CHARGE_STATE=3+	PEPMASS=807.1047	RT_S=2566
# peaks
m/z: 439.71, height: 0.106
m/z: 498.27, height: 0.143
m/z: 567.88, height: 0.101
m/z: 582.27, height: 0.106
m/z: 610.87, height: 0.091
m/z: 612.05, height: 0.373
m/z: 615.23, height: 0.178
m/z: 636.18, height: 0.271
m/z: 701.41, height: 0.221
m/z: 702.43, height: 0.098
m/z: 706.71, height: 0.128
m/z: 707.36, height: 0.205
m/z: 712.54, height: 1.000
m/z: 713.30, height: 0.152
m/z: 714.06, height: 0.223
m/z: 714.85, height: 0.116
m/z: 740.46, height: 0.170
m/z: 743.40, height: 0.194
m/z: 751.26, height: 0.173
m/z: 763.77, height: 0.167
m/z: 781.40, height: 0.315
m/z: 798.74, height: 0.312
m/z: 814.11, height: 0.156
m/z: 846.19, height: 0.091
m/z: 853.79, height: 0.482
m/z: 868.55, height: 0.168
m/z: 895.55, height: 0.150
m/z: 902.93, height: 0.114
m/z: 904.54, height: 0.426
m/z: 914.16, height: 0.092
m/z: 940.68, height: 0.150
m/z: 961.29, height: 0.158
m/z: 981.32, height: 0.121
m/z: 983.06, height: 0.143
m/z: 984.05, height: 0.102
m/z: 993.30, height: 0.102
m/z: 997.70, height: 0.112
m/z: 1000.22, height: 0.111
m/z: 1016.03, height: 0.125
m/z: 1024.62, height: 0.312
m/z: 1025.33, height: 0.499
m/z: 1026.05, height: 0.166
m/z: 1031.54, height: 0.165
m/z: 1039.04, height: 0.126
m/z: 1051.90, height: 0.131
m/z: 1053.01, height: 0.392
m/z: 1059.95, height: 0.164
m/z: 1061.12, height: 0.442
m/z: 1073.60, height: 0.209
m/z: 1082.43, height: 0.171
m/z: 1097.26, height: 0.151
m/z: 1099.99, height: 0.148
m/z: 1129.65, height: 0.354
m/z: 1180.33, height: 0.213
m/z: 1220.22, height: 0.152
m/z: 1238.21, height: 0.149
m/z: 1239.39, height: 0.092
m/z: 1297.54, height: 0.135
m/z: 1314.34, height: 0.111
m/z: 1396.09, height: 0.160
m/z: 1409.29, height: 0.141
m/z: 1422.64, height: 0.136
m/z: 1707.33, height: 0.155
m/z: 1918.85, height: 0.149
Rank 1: DALAQLPADETIQIDLPNQVVR 90%
Modifications: none
Elemental formula: C105H175N29O36
Intensity explained: 29%
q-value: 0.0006
Source protein: 3-isopropylmalate dehydratase small subunit (leuD, A0A2T5IAV1)
Measured neutral mass: 2418.292 Da
Annotation: y5 at 615.23, y6 +P at 712.54, y8 +DL at 940.68, y16(2+) at 904.54, y17(2+) +L at 961.29, y18(2+) +Q at 1025.33, b6 at 612.05, b9 +PAD at 895.55, b14(2+) at 740.46, b17(2+) +DLP at 902.93, b18 +N at 1918.85, b20(2+) +QV at 1073.60, b12-18(2+) at 610.87

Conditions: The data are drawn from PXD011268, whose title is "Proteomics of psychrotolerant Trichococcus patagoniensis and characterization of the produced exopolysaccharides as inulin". The sample was taken from Trichococcus patagoniensis. Sample conditions: strain: DSM 18806T; material: cells; treatment: growth at 0 °C; extract: French press lysate, in-gel tryptic digest; fraction: gel slice d. Cleaved with trypsin. The spectra come from LTQ Orbitrap, and fragmentation was by CID. Expect fragment mass errors of up to 0.5 m/z.